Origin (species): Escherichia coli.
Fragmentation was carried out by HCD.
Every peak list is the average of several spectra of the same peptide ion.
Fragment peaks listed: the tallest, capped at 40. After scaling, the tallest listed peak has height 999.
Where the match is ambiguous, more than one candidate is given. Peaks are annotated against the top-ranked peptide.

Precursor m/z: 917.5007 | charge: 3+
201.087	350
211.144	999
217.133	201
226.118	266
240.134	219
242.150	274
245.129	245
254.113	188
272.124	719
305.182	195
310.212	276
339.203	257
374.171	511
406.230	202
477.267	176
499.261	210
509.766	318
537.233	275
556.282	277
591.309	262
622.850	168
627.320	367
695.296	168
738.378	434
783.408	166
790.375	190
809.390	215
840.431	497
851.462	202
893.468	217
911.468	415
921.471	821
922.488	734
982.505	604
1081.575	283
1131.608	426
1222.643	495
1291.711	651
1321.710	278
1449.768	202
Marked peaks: b2 211.144 | internal PF-CO 217.133 | internal VAA 242.150 | internal PF 245.129 | internal PLV 310.212 | internal PFE 374.171 | y4 499.261 | internal PFEY 537.233 | y5 556.282 | y6 627.320 | internal PFEYSA 695.296 | y8 783.408 | b7-H2O 790.375 | y9 840.431 | a8 893.468 | y10 911.468 | b8 921.471 | b8 isotope 922.488 | y11 982.505 | y12 1081.575 | b10 1131.608 | y14 1291.711 | y16 1449.768
Peptide call: LPFEYSALPLLGSAPLVAAGGVAGHTNK - 0.90
PTMs: none; Chemical formula: C127H200N32O36; Matched intensity: 65%; Residues whose order the peaks leave open: L1-P2, F3-L8, P9-L10, L11-G12, S13-A14, P15-L16, G21-V22, H25-K28